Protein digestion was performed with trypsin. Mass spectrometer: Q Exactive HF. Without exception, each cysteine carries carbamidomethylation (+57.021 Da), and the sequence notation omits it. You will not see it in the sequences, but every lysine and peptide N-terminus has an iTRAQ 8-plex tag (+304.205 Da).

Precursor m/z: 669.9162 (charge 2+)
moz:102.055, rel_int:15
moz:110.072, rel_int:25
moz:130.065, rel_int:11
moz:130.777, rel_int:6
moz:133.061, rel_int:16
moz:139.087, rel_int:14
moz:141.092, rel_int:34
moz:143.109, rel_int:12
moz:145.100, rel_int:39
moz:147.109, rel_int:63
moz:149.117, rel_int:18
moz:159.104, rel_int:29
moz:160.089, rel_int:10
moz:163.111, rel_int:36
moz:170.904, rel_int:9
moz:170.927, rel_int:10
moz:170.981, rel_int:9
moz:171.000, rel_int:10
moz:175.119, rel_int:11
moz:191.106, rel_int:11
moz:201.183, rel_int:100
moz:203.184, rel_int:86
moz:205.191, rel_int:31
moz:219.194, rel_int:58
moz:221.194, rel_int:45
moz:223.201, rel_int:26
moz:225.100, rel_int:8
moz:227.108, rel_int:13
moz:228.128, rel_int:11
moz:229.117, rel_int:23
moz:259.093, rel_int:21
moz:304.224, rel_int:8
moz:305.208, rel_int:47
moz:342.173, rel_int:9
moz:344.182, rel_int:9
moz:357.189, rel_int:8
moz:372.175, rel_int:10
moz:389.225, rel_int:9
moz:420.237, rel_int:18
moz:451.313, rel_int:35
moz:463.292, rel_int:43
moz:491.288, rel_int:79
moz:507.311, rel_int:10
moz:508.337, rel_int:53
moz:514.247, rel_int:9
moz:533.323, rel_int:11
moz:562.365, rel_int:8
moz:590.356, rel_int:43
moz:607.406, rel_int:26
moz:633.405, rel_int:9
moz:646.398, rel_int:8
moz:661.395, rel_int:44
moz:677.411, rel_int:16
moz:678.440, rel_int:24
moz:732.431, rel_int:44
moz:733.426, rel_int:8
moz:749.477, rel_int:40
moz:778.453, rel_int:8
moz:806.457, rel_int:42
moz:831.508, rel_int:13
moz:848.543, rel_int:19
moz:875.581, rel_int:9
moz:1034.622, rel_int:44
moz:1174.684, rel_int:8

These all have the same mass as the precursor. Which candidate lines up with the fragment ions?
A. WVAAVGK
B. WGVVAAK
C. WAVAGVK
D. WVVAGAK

A. b and y ions matched: 11 for A, 3 for B, 7 for C and 5 for D.

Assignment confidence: 99%
Identified fragments: 451.313 is y1 | 508.337 is y2 | 607.406 is y3 | 678.440 is y4 | 749.477 is y5 | 848.543 is y6 | 491.288 is b1 | 590.356 is b2 | 661.395 is b3 | 732.431 is b4 | 831.508 is b5 | 463.292 is a1 | 562.365 is a2 | 633.405 is a3 | 305.208 is tag ion